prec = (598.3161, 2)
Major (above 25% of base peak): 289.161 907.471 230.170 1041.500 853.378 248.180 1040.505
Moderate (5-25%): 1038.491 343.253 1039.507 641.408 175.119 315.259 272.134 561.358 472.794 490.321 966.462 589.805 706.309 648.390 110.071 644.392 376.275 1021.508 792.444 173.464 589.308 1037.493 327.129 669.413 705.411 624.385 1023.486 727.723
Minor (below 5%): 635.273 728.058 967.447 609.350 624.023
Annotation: y1 175.119 | y2 289.161 | y6 635.273 | y7 706.309 | y8 853.378 | b1 343.253 | b2 490.321 | b3 561.358 | b4 648.390 | b5 705.411 | b6 792.444 | b7 907.471 | b8 1021.508 | y2-NH3 272.134 | a1 315.259 | parent-H2O++ 589.308 | parent-NH3++ 589.805 | tag ion 230.170
ID: [TMT6plex]-IFASGSDNR, confident
Modifications: a TMT 6/10/11-plex tag on the N-terminus; Molecular formula: C48[13C]4H83N14[15N]O17; Monoisotopic mass: 1194.6196 Da; Precursor mass error: -1.6 ppm; Explained intensity: 60%; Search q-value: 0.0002; Protein's organism: Chaetomium thermophilum

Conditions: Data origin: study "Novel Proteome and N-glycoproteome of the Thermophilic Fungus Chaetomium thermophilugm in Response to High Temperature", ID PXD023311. The sample was taken from Thermochaetoides thermophila. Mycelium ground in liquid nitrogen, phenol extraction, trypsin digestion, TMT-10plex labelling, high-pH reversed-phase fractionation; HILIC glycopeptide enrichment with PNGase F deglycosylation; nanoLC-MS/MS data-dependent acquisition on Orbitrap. Recorded for this sample: strain: CGMCC 3.17990; material: mycelium; medium: CCM medium; time: 3 days growth; temperature: 30, 50 and 55 °C mixed in one TMT set; fraction: 10. Proteins were subjected to digestion with trypsin. The instrument in this experiment was Q Exactive Plus; ions were fragmented by HCD.